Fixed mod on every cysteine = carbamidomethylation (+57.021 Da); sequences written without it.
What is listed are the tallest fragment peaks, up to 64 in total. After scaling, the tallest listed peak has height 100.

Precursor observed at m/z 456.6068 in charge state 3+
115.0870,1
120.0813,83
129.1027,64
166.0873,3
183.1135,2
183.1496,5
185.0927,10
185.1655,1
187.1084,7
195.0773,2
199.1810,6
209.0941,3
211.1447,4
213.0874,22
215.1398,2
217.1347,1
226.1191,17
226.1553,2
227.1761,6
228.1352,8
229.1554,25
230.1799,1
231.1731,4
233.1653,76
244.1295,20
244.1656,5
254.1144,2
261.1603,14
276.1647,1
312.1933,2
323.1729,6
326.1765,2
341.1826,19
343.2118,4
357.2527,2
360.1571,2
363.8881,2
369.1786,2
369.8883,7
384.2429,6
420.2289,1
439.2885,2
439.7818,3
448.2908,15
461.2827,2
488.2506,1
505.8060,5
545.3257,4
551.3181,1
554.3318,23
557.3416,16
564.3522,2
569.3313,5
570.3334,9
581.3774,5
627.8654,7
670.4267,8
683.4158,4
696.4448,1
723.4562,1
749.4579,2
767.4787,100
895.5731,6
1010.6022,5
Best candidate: IFPDKPITIRPA
Probability: 99%
Modifications: none
Error: +0.9 ppm
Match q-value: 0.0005
Neutral mass: 1366.799 Da
Termini: one end was not made by the enzyme
Order not fixed by the main ion series: T8-I9, P11-A12
Explained peaks: 187.1084 y2, 343.2118 y3, 557.3416 y5, 670.4267 y6, 767.4787 y7, 384.2429 y7++, 895.5731 y8, 448.2908 y8++, 1010.6022 y9, 505.8060 y9++, 554.3318 y10++, 369.8883 y10+++, 627.8654 y11++, 261.1603 b2, 439.2885 y8-H2O++, 439.7818 y8-NH3++, 545.3257 y10-H2O++, 341.1826 b6-NH3++, 233.1653 a2, 183.1496 internal PI-CO, 185.0927 internal PD-CO, 211.1447 internal PI, 213.0874 internal PD, 215.1398 internal IT, 226.1553 internal KP, 244.1295 internal DK, 312.1933 internal PIT, 360.1571 internal FPD, 488.2506 internal FPDK, 551.3181 internal PDKPI, 581.3774 internal PITIR, 120.0813 imm. F

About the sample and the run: The sample analysed here came from Marchantia polymorpha. The sample was digested using trypsin. Fragmentation by HCD; spectra measured on Q Exactive.